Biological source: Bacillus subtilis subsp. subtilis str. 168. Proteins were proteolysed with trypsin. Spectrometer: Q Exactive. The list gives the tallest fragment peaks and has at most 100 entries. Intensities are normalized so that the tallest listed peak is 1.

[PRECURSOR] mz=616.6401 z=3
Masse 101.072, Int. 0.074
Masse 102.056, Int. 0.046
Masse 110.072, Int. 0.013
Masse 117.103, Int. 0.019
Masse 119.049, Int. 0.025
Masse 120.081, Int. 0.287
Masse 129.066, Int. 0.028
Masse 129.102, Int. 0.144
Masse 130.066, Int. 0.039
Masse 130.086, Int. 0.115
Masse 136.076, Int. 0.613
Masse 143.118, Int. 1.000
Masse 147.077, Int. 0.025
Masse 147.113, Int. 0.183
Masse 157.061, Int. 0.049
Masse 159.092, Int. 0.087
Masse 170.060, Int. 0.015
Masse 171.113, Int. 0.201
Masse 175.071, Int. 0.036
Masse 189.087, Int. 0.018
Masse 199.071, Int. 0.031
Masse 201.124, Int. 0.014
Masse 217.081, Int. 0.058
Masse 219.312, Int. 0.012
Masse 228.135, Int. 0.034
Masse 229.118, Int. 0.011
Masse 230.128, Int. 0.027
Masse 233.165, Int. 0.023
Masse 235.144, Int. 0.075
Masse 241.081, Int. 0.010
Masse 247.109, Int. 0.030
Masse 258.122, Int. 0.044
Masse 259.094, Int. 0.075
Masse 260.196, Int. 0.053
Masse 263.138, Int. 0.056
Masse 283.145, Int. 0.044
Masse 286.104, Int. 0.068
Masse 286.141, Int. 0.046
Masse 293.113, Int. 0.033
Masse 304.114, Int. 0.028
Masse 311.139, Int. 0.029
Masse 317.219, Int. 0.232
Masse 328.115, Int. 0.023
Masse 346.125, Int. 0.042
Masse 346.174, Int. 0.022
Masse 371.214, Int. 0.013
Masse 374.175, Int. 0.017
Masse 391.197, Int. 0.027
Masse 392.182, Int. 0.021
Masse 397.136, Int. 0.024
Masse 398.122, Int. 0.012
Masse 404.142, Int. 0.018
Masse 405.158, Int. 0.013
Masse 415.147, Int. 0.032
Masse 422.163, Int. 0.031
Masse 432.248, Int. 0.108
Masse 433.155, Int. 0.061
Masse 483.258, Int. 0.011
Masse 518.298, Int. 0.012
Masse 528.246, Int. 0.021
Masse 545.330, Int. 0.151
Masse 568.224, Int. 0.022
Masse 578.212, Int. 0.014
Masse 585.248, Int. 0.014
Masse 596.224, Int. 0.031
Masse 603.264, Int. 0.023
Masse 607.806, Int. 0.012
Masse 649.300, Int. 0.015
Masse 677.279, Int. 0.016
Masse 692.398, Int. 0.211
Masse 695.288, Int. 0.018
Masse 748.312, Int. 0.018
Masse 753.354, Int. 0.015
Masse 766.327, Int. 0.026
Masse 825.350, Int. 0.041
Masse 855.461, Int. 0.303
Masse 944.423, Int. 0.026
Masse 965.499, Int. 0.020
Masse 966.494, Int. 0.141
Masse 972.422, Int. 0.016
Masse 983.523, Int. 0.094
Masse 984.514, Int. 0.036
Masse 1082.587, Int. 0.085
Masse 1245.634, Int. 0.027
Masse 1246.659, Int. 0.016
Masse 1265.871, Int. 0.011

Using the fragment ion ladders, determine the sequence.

The neutral mass of the precursor (m/z 616.6401, 3+) is 1846.898 Da.

The y-ion series, read from the C-terminus, with a start of 19.018 (water plus a proton):
y1 147.113: +128.095 = K
y2 260.196: +113.083 = L/I
y3 317.219: +57.023 = G
y4 432.248: +115.029 = D
y5 545.330: +113.082 = L/I
y6 692.398: +147.068 = F
y7 855.461: +163.063 = Y
y8 983.523: +128.062 = Q
y9 1082.587: +99.064 = V
MH+ - last y ion: 765.32 = residues left unassigned

For the b series, read from the N-terminus and start from a proton (1.007):
b2 171.113: +170.106 = a gap (could be A + V, or G + L/I, in either order)
b? 603.264: +432.151 = residues left unassigned
b? 766.327: +163.063 = Y

What the steps support is [gap 170.106][gap 432.151]YVQYFLDGLK; they leave the rest open. L stands for leucine or isoleucine, which have the same mass.

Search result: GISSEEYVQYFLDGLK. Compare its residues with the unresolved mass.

170.106 Da is GI, whose residues add up to 170.106.
432.151 Da is SSEE, whose residues add up to 432.149.
Its calculated mass is 1846.899 Da, and the precursor gives 1846.898.

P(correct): 0.99
Peak identities: 147.11 y1, 260.20 y2, 317.22 y3, 432.25 y4, 545.33 y5, 692.40 y6, 855.46 y7, 983.52 y8, 1082.59 y9, 171.11 b2, 603.26 b6, 766.33 b7, 129.10 y1-H2O, 130.09 y1-NH3, 966.49 y8-NH3, 483.26 y8-H2O^2+, 585.25 b6-H2O, 748.31 b7-H2O, 143.12 a2, 147.08 int SS-CO, 157.06 int SS-H2O, 175.07 int SS, 189.09 int SE-CO, 199.07 int SE-H2O, 201.12 int IS, 217.08 int SE, 228.14 int VQ, 229.12 int LD, 235.14 int YV-CO, 241.08 int EE-H2O, 259.09 int EE, 263.14 int YV, 283.15 int YF-CO, 286.10 int SSE-H2O, 286.14 int LDG, 293.11 int EY, 304.11 int SSE, 311.14 int YF, 328.12 int SEE-H2O, 346.13 int SEE, 391.20 int YVQ, 392.18 int EYV, 433.16 int SSEE, 101.07 imm Q, 102.06 imm E, 120.08 imm F, 136.08 imm Y